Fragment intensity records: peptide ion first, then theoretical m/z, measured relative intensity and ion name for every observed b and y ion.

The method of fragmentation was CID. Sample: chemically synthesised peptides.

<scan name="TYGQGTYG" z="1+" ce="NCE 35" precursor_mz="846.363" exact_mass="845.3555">
<ms2>
  <peak mz="265.118" intensity="4" assignment="b(2)"/>
  <peak mz="322.140" intensity="4" assignment="b(3)"/>
  <peak mz="397.172" intensity="4" assignment="y(4)"/>
  <peak mz="450.198" intensity="25" assignment="b(4)"/>
  <peak mz="507.220" intensity="29" assignment="b(5)"/>
  <peak mz="525.230" intensity="17" assignment="y(5)"/>
  <peak mz="582.252" intensity="100" assignment="y(6)"/>
  <peak mz="608.267" intensity="40" assignment="b(6)"/>
  <peak mz="745.315" intensity="4" assignment="y(7)"/>
  <peak mz="771.331" intensity="69" assignment="b(7)"/>
</ms2>
</scan>

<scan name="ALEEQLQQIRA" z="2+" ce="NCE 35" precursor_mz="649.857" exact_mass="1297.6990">
<ms2>
  <peak mz="246.156" intensity="70" assignment="y(2)"/>
  <peak mz="314.171" intensity="6" assignment="b(3)"/>
  <peak mz="359.240" intensity="39" assignment="y(3)"/>
  <peak mz="428.754" intensity="2" assignment="y(7)++"/>
  <peak mz="443.214" intensity="9" assignment="b(4)"/>
  <peak mz="487.299" intensity="62" assignment="y(4)"/>
  <peak mz="493.275" intensity="3" assignment="y(8)++"/>
  <peak mz="557.796" intensity="15" assignment="y(9)++"/>
  <peak mz="571.272" intensity="19" assignment="b(5)"/>
  <peak mz="605.333" intensity="80" assignment="b(10)++"/>
  <peak mz="614.338" intensity="4" assignment="y(10)++"/>
  <peak mz="615.357" intensity="62" assignment="y(5)"/>
  <peak mz="684.356" intensity="36" assignment="b(6)"/>
  <peak mz="728.441" intensity="36" assignment="y(6)"/>
  <peak mz="812.415" intensity="39" assignment="b(7)"/>
  <peak mz="856.500" intensity="23" assignment="y(7)"/>
  <peak mz="940.473" intensity="35" assignment="b(8)"/>
  <peak mz="985.543" intensity="23" assignment="y(8)"/>
  <peak mz="1053.557" intensity="100" assignment="b(9)"/>
  <peak mz="1114.585" intensity="9" assignment="y(9)"/>
</ms2>
</scan>

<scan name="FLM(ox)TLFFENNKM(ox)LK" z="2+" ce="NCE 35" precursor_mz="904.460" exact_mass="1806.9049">
<ms2>
  <peak mz="407.232" intensity="11" assignment="y(3)"/>
  <peak mz="622.327" intensity="11" assignment="b(5)"/>
  <peak mz="701.347" intensity="11" assignment="b(11)++"/>
  <peak mz="763.413" intensity="22" assignment="y(6)"/>
  <peak mz="769.395" intensity="22" assignment="b(6)"/>
  <peak mz="774.383" intensity="22" assignment="y(12)++"/>
  <peak mz="774.865" intensity="22" assignment="b(12)++"/>
  <peak mz="831.407" intensity="11" assignment="b(13)++"/>
  <peak mz="892.456" intensity="33" assignment="y(7)"/>
  <peak mz="1039.524" intensity="67" assignment="y(8)"/>
  <peak mz="1186.593" intensity="100" assignment="y(9)"/>
  <peak mz="1401.687" intensity="11" assignment="b(11)"/>
</ms2>
</scan>

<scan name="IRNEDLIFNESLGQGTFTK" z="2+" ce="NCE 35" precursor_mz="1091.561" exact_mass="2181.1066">
<ms2>
  <peak mz="384.235" intensity="5" assignment="b(3)"/>
  <peak mz="395.229" intensity="9" assignment="y(3)"/>
  <peak mz="496.277" intensity="8" assignment="y(4)"/>
  <peak mz="513.278" intensity="12" assignment="b(4)"/>
  <peak mz="553.298" intensity="14" assignment="y(5)"/>
  <peak mz="558.296" intensity="2" assignment="b(9)++"/>
  <peak mz="628.305" intensity="100" assignment="b(5)"/>
  <peak mz="664.828" intensity="6" assignment="y(12)++"/>
  <peak mz="681.357" intensity="6" assignment="y(6)"/>
  <peak mz="721.370" intensity="12" assignment="y(13)++"/>
  <peak mz="722.875" intensity="9" assignment="b(12)++"/>
  <peak mz="738.378" intensity="36" assignment="y(7)"/>
  <peak mz="741.389" intensity="27" assignment="b(6)"/>
  <peak mz="751.386" intensity="3" assignment="b(13)++"/>
  <peak mz="777.912" intensity="2" assignment="y(14)++"/>
  <peak mz="815.415" intensity="8" assignment="b(14)++"/>
  <peak mz="835.425" intensity="5" assignment="y(15)++"/>
  <peak mz="843.926" intensity="9" assignment="b(15)++"/>
  <peak mz="851.462" intensity="18" assignment="y(8)"/>
  <peak mz="854.473" intensity="70" assignment="b(7)"/>
  <peak mz="894.450" intensity="3" assignment="b(16)++"/>
  <peak mz="899.947" intensity="3" assignment="y(16)++"/>
  <peak mz="938.494" intensity="44" assignment="y(9)"/>
  <peak mz="956.968" intensity="9" assignment="y(17)++"/>
  <peak mz="967.984" intensity="5" assignment="b(17)++"/>
  <peak mz="1001.541" intensity="59" assignment="b(8)"/>
  <peak mz="1018.508" intensity="11" assignment="b(18)++"/>
  <peak mz="1035.019" intensity="11" assignment="y(18)++"/>
  <peak mz="1067.537" intensity="21" assignment="y(10)"/>
  <peak mz="1115.584" intensity="20" assignment="b(9)"/>
  <peak mz="1181.580" intensity="33" assignment="y(11)"/>
  <peak mz="1244.627" intensity="62" assignment="b(10)"/>
  <peak mz="1328.648" intensity="62" assignment="y(12)"/>
  <peak mz="1331.659" intensity="21" assignment="b(11)"/>
  <peak mz="1441.732" intensity="20" assignment="y(13)"/>
  <peak mz="1444.743" intensity="56" assignment="b(12)"/>
  <peak mz="1501.765" intensity="17" assignment="b(13)"/>
  <peak mz="1554.816" intensity="80" assignment="y(14)"/>
  <peak mz="1629.823" intensity="32" assignment="b(14)"/>
  <peak mz="1669.843" intensity="11" assignment="y(15)"/>
  <peak mz="1686.845" intensity="8" assignment="b(15)"/>
  <peak mz="1787.892" intensity="12" assignment="b(16)"/>
  <peak mz="1798.886" intensity="2" assignment="y(16)"/>
  <peak mz="1912.929" intensity="5" assignment="y(17)"/>
  <peak mz="1934.961" intensity="12" assignment="b(17)"/>
</ms2>
</scan>

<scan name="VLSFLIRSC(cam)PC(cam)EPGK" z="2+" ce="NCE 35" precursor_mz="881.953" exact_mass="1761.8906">
<ms2>
  <peak mz="300.192" intensity="2" assignment="b(3)"/>
  <peak mz="301.187" intensity="37" assignment="y(3)"/>
  <peak mz="424.175" intensity="1" assignment="y(7)++"/>
  <peak mz="430.230" intensity="3" assignment="y(4)"/>
  <peak mz="447.260" intensity="2" assignment="b(4)"/>
  <peak mz="458.784" intensity="2" assignment="b(8)++"/>
  <peak mz="538.800" intensity="2" assignment="b(9)++"/>
  <peak mz="545.742" intensity="1" assignment="y(9)++"/>
  <peak mz="560.344" intensity="3" assignment="b(5)"/>
  <peak mz="587.326" intensity="1" assignment="b(10)++"/>
  <peak mz="590.260" intensity="3" assignment="y(5)"/>
  <peak mz="602.284" intensity="2" assignment="y(10)++"/>
  <peak mz="658.826" intensity="1" assignment="y(11)++"/>
  <peak mz="667.341" intensity="3" assignment="b(11)++"/>
  <peak mz="673.428" intensity="2" assignment="b(6)"/>
  <peak mz="687.313" intensity="33" assignment="y(6)"/>
  <peak mz="731.863" intensity="3" assignment="b(12)++"/>
  <peak mz="732.360" intensity="9" assignment="y(12)++"/>
  <peak mz="775.876" intensity="31" assignment="y(13)++"/>
  <peak mz="780.389" intensity="2" assignment="b(13)++"/>
  <peak mz="808.900" intensity="3" assignment="b(14)++"/>
  <peak mz="829.529" intensity="19" assignment="b(7)"/>
  <peak mz="832.418" intensity="10" assignment="y(14)++"/>
  <peak mz="847.344" intensity="6" assignment="y(7)"/>
  <peak mz="916.561" intensity="8" assignment="b(8)"/>
  <peak mz="934.376" intensity="10" assignment="y(8)"/>
  <peak mz="1076.592" intensity="46" assignment="b(9)"/>
  <peak mz="1090.477" intensity="13" assignment="y(9)"/>
  <peak mz="1173.645" intensity="3" assignment="b(10)"/>
  <peak mz="1203.561" intensity="12" assignment="y(10)"/>
  <peak mz="1316.645" intensity="6" assignment="y(11)"/>
  <peak mz="1333.676" intensity="9" assignment="b(11)"/>
  <peak mz="1462.718" intensity="100" assignment="b(12)"/>
  <peak mz="1463.713" intensity="56" assignment="y(12)"/>
  <peak mz="1550.745" intensity="4" assignment="y(13)"/>
  <peak mz="1616.792" intensity="4" assignment="b(14)"/>
</ms2>
</scan>

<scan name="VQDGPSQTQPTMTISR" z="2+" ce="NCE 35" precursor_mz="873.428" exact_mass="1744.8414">
<ms2>
  <peak mz="262.151" intensity="3" assignment="y(2)"/>
  <peak mz="343.161" intensity="1" assignment="b(3)"/>
  <peak mz="375.235" intensity="5" assignment="y(3)"/>
  <peak mz="400.183" intensity="1" assignment="b(4)"/>
  <peak mz="476.283" intensity="16" assignment="y(4)"/>
  <peak mz="584.267" intensity="3" assignment="b(6)"/>
  <peak mz="607.323" intensity="5" assignment="y(5)"/>
  <peak mz="673.840" intensity="8" assignment="y(12)++"/>
  <peak mz="702.351" intensity="16" assignment="y(13)++"/>
  <peak mz="708.371" intensity="2" assignment="y(6)"/>
  <peak mz="712.326" intensity="9" assignment="b(7)"/>
  <peak mz="759.865" intensity="29" assignment="y(14)++"/>
  <peak mz="805.424" intensity="100" assignment="y(7)"/>
  <peak mz="813.374" intensity="7" assignment="b(8)"/>
  <peak mz="823.894" intensity="6" assignment="y(15)++"/>
  <peak mz="933.482" intensity="22" assignment="y(8)"/>
  <peak mz="941.432" intensity="30" assignment="b(9)"/>
  <peak mz="1034.530" intensity="35" assignment="y(9)"/>
  <peak mz="1139.533" intensity="2" assignment="b(11)"/>
  <peak mz="1162.589" intensity="8" assignment="y(10)"/>
  <peak mz="1249.620" intensity="1" assignment="y(11)"/>
  <peak mz="1270.573" intensity="7" assignment="b(12)"/>
  <peak mz="1346.673" intensity="9" assignment="y(12)"/>
  <peak mz="1371.621" intensity="3" assignment="b(13)"/>
  <peak mz="1403.695" intensity="6" assignment="y(13)"/>
  <peak mz="1484.705" intensity="4" assignment="b(14)"/>
  <peak mz="1518.722" intensity="10" assignment="y(14)"/>
  <peak mz="1571.737" intensity="2" assignment="b(15)"/>
</ms2>
</scan>

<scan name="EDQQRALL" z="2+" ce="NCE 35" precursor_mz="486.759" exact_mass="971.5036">
<ms2>
  <peak mz="245.186" intensity="11" assignment="y(2)"/>
  <peak mz="316.223" intensity="3" assignment="y(3)"/>
  <peak mz="364.670" intensity="15" assignment="b(6)++"/>
  <peak mz="373.135" intensity="4" assignment="b(3)"/>
  <peak mz="421.212" intensity="100" assignment="b(7)++"/>
  <peak mz="472.324" intensity="13" assignment="y(4)"/>
  <peak mz="501.194" intensity="3" assignment="b(4)"/>
  <peak mz="600.383" intensity="7" assignment="y(5)"/>
  <peak mz="657.295" intensity="4" assignment="b(5)"/>
  <peak mz="728.441" intensity="18" assignment="y(6)"/>
  <peak mz="841.416" intensity="13" assignment="b(7)"/>
  <peak mz="843.468" intensity="1" assignment="y(7)"/>
</ms2>
</scan>

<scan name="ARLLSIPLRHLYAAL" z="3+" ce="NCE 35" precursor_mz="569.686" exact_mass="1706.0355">
<ms2>
  <peak mz="203.139" intensity="4" assignment="y(2)"/>
  <peak mz="437.239" intensity="4" assignment="y(4)"/>
  <peak mz="478.787" intensity="58" assignment="y(8)++"/>
  <peak mz="510.837" intensity="4" assignment="b(9)++"/>
  <peak mz="527.314" intensity="15" assignment="y(9)++"/>
  <peak mz="541.346" intensity="8" assignment="b(5)"/>
  <peak mz="550.324" intensity="2" assignment="y(5)"/>
  <peak mz="579.367" intensity="12" assignment="b(10)++"/>
  <peak mz="635.909" intensity="48" assignment="b(11)++"/>
  <peak mz="654.430" intensity="10" assignment="b(6)"/>
  <peak mz="717.441" intensity="58" assignment="b(12)++"/>
  <peak mz="740.456" intensity="21" assignment="y(13)++"/>
  <peak mz="752.959" intensity="100" assignment="b(13)++"/>
  <peak mz="788.478" intensity="87" assignment="b(14)++"/>
</ms2>
</scan>

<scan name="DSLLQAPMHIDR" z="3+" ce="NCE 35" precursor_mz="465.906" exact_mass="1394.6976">
<ms2>
  <peak mz="175.119" intensity="5" assignment="y(1)"/>
  <peak mz="203.066" intensity="7" assignment="b(2)"/>
  <peak mz="316.150" intensity="10" assignment="b(3)"/>
  <peak mz="384.695" intensity="13" assignment="y(6)++"/>
  <peak mz="403.230" intensity="3" assignment="y(3)"/>
  <peak mz="420.213" intensity="29" assignment="y(7)++"/>
  <peak mz="429.234" intensity="13" assignment="b(4)"/>
  <peak mz="484.243" intensity="52" assignment="y(8)++"/>
  <peak mz="540.785" intensity="100" assignment="y(9)++"/>
  <peak mz="557.293" intensity="3" assignment="b(5)"/>
  <peak mz="597.327" intensity="56" assignment="y(10)++"/>
  <peak mz="628.330" intensity="2" assignment="b(6)"/>
  <peak mz="768.382" intensity="1" assignment="y(6)"/>
</ms2>
</scan>

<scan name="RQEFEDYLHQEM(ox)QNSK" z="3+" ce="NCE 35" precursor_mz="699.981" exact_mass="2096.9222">
<ms2>
  <peak mz="234.145" intensity="4" assignment="y(2)"/>
  <peak mz="348.188" intensity="4" assignment="y(3)"/>
  <peak mz="414.210" intensity="8" assignment="b(3)"/>
  <peak mz="476.246" intensity="4" assignment="y(4)"/>
  <peak mz="484.709" intensity="4" assignment="b(7)++"/>
  <peak mz="509.225" intensity="58" assignment="y(8)++"/>
  <peak mz="561.278" intensity="4" assignment="b(4)"/>
  <peak mz="565.767" intensity="8" assignment="y(9)++"/>
  <peak mz="609.781" intensity="46" assignment="b(9)++"/>
  <peak mz="623.282" intensity="12" assignment="y(5)"/>
  <peak mz="647.298" intensity="79" assignment="y(10)++"/>
  <peak mz="673.810" intensity="54" assignment="b(10)++"/>
  <peak mz="690.321" intensity="83" assignment="b(5)"/>
  <peak mz="738.331" intensity="38" assignment="b(11)++"/>
  <peak mz="752.324" intensity="29" assignment="y(6)"/>
  <peak mz="805.348" intensity="100" assignment="b(6)"/>
  <peak mz="811.849" intensity="17" assignment="b(12)++"/>
  <peak mz="842.867" intensity="4" assignment="y(13)++"/>
  <peak mz="875.878" intensity="25" assignment="b(13)++"/>
  <peak mz="880.383" intensity="42" assignment="y(7)"/>
  <peak mz="932.900" intensity="38" assignment="b(14)++"/>
  <peak mz="968.411" intensity="38" assignment="b(7)"/>
  <peak mz="976.416" intensity="21" assignment="b(15)++"/>
  <peak mz="1017.442" intensity="25" assignment="y(8)"/>
  <peak mz="1081.495" intensity="79" assignment="b(8)"/>
  <peak mz="1218.554" intensity="8" assignment="b(9)"/>
</ms2>
</scan>

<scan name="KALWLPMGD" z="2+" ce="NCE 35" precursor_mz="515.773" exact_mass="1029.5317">
<ms2>
  <peak mz="191.066" intensity="9" assignment="y(2)"/>
  <peak mz="313.223" intensity="8" assignment="b(3)"/>
  <peak mz="322.107" intensity="3" assignment="y(3)"/>
  <peak mz="355.223" intensity="2" assignment="b(6)++"/>
  <peak mz="419.159" intensity="94" assignment="y(4)"/>
  <peak mz="449.254" intensity="9" assignment="b(8)++"/>
  <peak mz="499.303" intensity="83" assignment="b(4)"/>
  <peak mz="532.244" intensity="88" assignment="y(5)"/>
  <peak mz="612.387" intensity="100" assignment="b(5)"/>
  <peak mz="709.440" intensity="3" assignment="b(6)"/>
  <peak mz="718.323" intensity="13" assignment="y(6)"/>
  <peak mz="831.407" intensity="3" assignment="y(7)"/>
  <peak mz="840.480" intensity="33" assignment="b(7)"/>
  <peak mz="897.502" intensity="10" assignment="b(8)"/>
</ms2>
</scan>

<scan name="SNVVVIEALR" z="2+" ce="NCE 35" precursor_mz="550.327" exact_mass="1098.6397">
<ms2>
  <peak mz="175.119" intensity="5" assignment="y(1)"/>
  <peak mz="202.082" intensity="28" assignment="b(2)"/>
  <peak mz="288.203" intensity="21" assignment="y(2)"/>
  <peak mz="301.151" intensity="49" assignment="b(3)"/>
  <peak mz="350.721" intensity="7" assignment="y(6)++"/>
  <peak mz="359.240" intensity="18" assignment="y(3)"/>
  <peak mz="400.219" intensity="45" assignment="b(4)"/>
  <peak mz="449.790" intensity="13" assignment="y(8)++"/>
  <peak mz="488.283" intensity="35" assignment="y(4)"/>
  <peak mz="499.287" intensity="50" assignment="b(5)"/>
  <peak mz="506.811" intensity="24" assignment="y(9)++"/>
  <peak mz="601.367" intensity="64" assignment="y(5)"/>
  <peak mz="612.372" intensity="24" assignment="b(6)"/>
  <peak mz="700.435" intensity="97" assignment="y(6)"/>
  <peak mz="741.414" intensity="14" assignment="b(7)"/>
  <peak mz="799.504" intensity="100" assignment="y(7)"/>
  <peak mz="812.451" intensity="16" assignment="b(8)"/>
  <peak mz="898.572" intensity="26" assignment="y(8)"/>
  <peak mz="925.535" intensity="14" assignment="b(9)"/>
</ms2>
</scan>

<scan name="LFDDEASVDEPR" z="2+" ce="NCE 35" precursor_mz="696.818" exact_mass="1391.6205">
<ms2>
  <peak mz="261.160" intensity="17" assignment="b(2)"/>
  <peak mz="272.172" intensity="72" assignment="y(2)"/>
  <peak mz="376.187" intensity="14" assignment="b(3)"/>
  <peak mz="401.214" intensity="42" assignment="y(3)"/>
  <peak mz="491.214" intensity="21" assignment="b(4)"/>
  <peak mz="516.241" intensity="99" assignment="y(4)"/>
  <peak mz="566.741" intensity="2" assignment="y(10)++"/>
  <peak mz="615.310" intensity="51" assignment="y(5)"/>
  <peak mz="620.256" intensity="32" assignment="b(5)"/>
  <peak mz="640.276" intensity="15" assignment="y(11)++"/>
  <peak mz="702.342" intensity="35" assignment="y(6)"/>
  <peak mz="773.379" intensity="100" assignment="y(7)"/>
  <peak mz="778.325" intensity="17" assignment="b(7)"/>
  <peak mz="877.394" intensity="24" assignment="b(8)"/>
  <peak mz="902.421" intensity="28" assignment="y(8)"/>
  <peak mz="992.421" intensity="26" assignment="b(9)"/>
  <peak mz="1017.448" intensity="28" assignment="y(9)"/>
  <peak mz="1121.463" intensity="26" assignment="b(10)"/>
  <peak mz="1132.475" intensity="98" assignment="y(10)"/>
  <peak mz="1279.544" intensity="3" assignment="y(11)"/>
</ms2>
</scan>

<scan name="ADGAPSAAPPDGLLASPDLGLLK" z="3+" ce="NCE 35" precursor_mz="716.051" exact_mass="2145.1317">
<ms2>
  <peak mz="244.093" intensity="5" assignment="b(3)"/>
  <peak mz="315.130" intensity="11" assignment="b(4)"/>
  <peak mz="378.237" intensity="1" assignment="y(7)++"/>
  <peak mz="412.183" intensity="2" assignment="b(5)"/>
  <peak mz="430.302" intensity="1" assignment="y(4)"/>
  <peak mz="457.271" intensity="1" assignment="y(9)++"/>
  <peak mz="499.215" intensity="2" assignment="b(6)"/>
  <peak mz="513.813" intensity="2" assignment="y(10)++"/>
  <peak mz="543.386" intensity="3" assignment="y(5)"/>
  <peak mz="570.252" intensity="6" assignment="b(7)"/>
  <peak mz="598.866" intensity="2" assignment="y(12)++"/>
  <peak mz="641.289" intensity="8" assignment="b(8)"/>
  <peak mz="658.413" intensity="3" assignment="y(6)"/>
  <peak mz="704.906" intensity="19" assignment="y(14)++"/>
  <peak mz="753.432" intensity="22" assignment="y(15)++"/>
  <peak mz="755.466" intensity="9" assignment="y(7)"/>
  <peak mz="788.951" intensity="12" assignment="y(16)++"/>
  <peak mz="824.469" intensity="5" assignment="y(17)++"/>
  <peak mz="835.394" intensity="3" assignment="b(10)"/>
  <peak mz="842.498" intensity="9" assignment="y(8)"/>
  <peak mz="867.985" intensity="6" assignment="y(18)++"/>
  <peak mz="913.535" intensity="9" assignment="y(9)"/>
  <peak mz="916.512" intensity="100" assignment="y(19)++"/>
  <peak mz="950.421" intensity="1" assignment="b(11)"/>
  <peak mz="980.541" intensity="2" assignment="y(21)++"/>
  <peak mz="1007.443" intensity="3" assignment="b(12)"/>
  <peak mz="1026.619" intensity="2" assignment="y(10)"/>
  <peak mz="1120.527" intensity="6" assignment="b(13)"/>
</ms2>
</scan>